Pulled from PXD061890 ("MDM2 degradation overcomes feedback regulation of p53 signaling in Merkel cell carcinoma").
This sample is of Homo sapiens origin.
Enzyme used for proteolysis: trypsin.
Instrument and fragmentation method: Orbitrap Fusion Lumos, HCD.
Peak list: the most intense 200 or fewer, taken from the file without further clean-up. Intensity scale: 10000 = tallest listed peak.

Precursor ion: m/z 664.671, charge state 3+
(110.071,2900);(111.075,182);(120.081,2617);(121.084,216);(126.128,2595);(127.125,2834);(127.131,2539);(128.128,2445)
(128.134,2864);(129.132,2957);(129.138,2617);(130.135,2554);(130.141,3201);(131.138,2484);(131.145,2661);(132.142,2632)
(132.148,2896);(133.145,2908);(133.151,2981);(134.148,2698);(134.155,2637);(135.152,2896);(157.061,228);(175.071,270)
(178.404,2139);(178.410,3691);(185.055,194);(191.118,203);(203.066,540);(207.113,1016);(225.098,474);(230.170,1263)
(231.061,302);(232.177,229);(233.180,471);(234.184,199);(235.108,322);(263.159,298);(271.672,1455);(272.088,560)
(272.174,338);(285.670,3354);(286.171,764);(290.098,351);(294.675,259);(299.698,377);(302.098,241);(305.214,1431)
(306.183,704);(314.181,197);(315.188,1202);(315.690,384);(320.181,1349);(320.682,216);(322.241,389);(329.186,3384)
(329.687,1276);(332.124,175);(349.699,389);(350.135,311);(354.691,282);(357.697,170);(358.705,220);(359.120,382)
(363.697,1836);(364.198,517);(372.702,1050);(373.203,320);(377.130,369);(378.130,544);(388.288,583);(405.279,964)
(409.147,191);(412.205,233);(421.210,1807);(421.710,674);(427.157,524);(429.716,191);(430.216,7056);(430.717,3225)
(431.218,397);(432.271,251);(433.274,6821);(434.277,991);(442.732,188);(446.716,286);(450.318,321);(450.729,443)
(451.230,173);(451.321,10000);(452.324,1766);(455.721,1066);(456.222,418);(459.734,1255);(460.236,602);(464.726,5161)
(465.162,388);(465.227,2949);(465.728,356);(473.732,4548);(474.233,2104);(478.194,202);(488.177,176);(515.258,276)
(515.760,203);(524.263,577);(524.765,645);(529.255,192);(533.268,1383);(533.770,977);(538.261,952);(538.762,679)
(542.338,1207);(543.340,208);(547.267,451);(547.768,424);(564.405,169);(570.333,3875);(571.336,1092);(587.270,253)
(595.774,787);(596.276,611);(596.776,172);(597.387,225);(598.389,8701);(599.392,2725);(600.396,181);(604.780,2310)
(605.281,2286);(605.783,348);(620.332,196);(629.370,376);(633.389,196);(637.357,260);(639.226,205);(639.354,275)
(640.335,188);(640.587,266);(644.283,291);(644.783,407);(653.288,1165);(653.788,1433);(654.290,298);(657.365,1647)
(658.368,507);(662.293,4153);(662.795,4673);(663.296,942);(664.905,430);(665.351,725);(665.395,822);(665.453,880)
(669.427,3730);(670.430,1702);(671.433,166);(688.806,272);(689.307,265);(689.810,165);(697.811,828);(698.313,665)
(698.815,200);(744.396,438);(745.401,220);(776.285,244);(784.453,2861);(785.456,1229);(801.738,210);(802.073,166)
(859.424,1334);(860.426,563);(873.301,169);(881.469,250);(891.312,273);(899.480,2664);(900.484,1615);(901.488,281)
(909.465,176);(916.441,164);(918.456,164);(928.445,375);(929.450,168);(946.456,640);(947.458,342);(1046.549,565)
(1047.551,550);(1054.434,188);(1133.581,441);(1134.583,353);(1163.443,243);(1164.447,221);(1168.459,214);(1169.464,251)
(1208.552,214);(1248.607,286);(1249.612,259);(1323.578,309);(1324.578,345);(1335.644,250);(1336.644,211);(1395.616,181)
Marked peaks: y1 +K[+304.2071] (451.321) | y2 +F (598.389) | y2++ (299.698) | y3 +A (669.427) | y4 +D (784.453) | y5 +D (899.480) | y6 +F (1046.549) | y7 +S (1133.581) | y8 +D (1248.607) | y9 +S (1335.644) | b1 +[+304.2071]-Q (433.274) | b2 +H (570.333) | b2++ (285.670) | b3 +S (657.365) | b3++ (329.186) | b4 +S (744.396) | b4++ (372.702) | b5 +D (859.424) | b5++ (430.216) | b6 +S (946.456) | b6++ (473.732) | b7++ +F (547.267) | b8 +D (1208.552) | b8++ (604.780) | b9 +D (1323.578) | b9++ (662.293) | b10++ +A (697.811) | y5-H2O (881.469) | b3-H2O (639.354) | b3-NH3 (640.335) | b3-H2O++ (320.181) | b4-H2O++ (363.697) | b5-H2O++ (421.210) | b6-H2O (928.445) | b6-H2O++ (464.726) | b7-H2O++ (538.261) | b8-H2O++ (595.774) | b9-H2O++ (653.288) | b10-H2O++ (688.806) | a1 (405.279) | a2 (542.338) | a3 (629.370) | a6 (918.456) | internal SS-H2O (157.061) | internal SS (175.071) | internal SD-H2O (185.055) | internal SD (203.066) | internal SF-CO (207.113) | internal HS (225.098) | internal DD (231.061) | internal SF (235.108) | internal SSD-H2O (272.088) | internal SSD (290.098) | internal DDA (302.098) | internal DSF-H2O (332.124) | internal DSF (350.135) | internal SSDS (377.130) | internal FDD (378.130) | internal HSSD (427.157) | internal DSFD (465.162) | H immonium (110.071) | F immonium (120.081) | cleaved tag (305.214) | reporter (126.128) | reporter (127.125) | reporter (127.131) | reporter (128.128) | reporter (128.134) | reporter (129.132) | reporter (129.138) | reporter (130.135) | reporter (130.141) | reporter (131.138) | reporter (131.145) | reporter (132.142) | reporter (132.148) | reporter (133.145) | reporter (133.151) | reporter (134.148) | reporter (134.155) | reporter (135.152) | H immonium iso1 (111.075) | F immonium iso1 (121.084) | b2++ iso1 (286.171) | b3-H2O++ iso1 (320.682) | b3++ iso1 (329.687) | b4-H2O++ iso1 (364.198) | b4++ iso1 (373.203) | b5-H2O++ iso1 (421.710) | b5++ iso1 (430.717) | b5++ iso2 (431.218) | b1 iso1 (434.277) | y1 iso1 (452.324) | b6-H2O++ iso1 (465.227) | b6-H2O++ iso2 (465.728) | b6++ iso1 (474.233) | b7-H2O++ iso1 (538.762) | a2 iso1 (543.340) | b7++ iso1 (547.768) | b2 iso1 (571.336) | b8-H2O++ iso1 (596.276) | b8-H2O++ iso2 (596.776) | y2 iso1 (599.392) | y2 iso2 (600.396) | b8++ iso1 (605.281) | b8++ iso2 (605.783) | b9-H2O++ iso1 (653.788) | b9-H2O++ iso2 (654.290) | b3 iso1 (658.368) | b9++ iso1 (662.795) | b9++ iso2 (663.296) | y3 iso1 (670.430) | y3 iso2 (671.433) | b10-H2O++ iso1 (689.307) | b10-H2O++ iso2 (689.810) | b10++ iso1 (698.313) | b10++ iso2 (698.815) | b4 iso1 (745.401) | y4 iso1 (785.456) | b5 iso1 (860.426) | y5 iso1 (900.484) | y5 iso2 (901.488) | b6-H2O iso1 (929.450) | b6 iso1 (947.458) | y6 iso1 (1047.551) | y7 iso1 (1134.583) | y8 iso1 (1249.612) | b9 iso1 (1324.578) | y9 iso1 (1336.644)
Likeliest peptide: [+304.2071]-QHSSDSFDDAFK[+304.2071] (prob. 99%)
PTMs: a TMTpro tag on the N-terminus and a TMTpro tag on K12; Chemical formula: C75[13C]14H132N18[15N]4O29; Calculated monoisotopic mass: 1990.9882 Da; Explained intensity: 85%; Bonds covered: 11 of 11; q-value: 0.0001; Species: Homo sapiens; Residues whose order the peaks leave open: none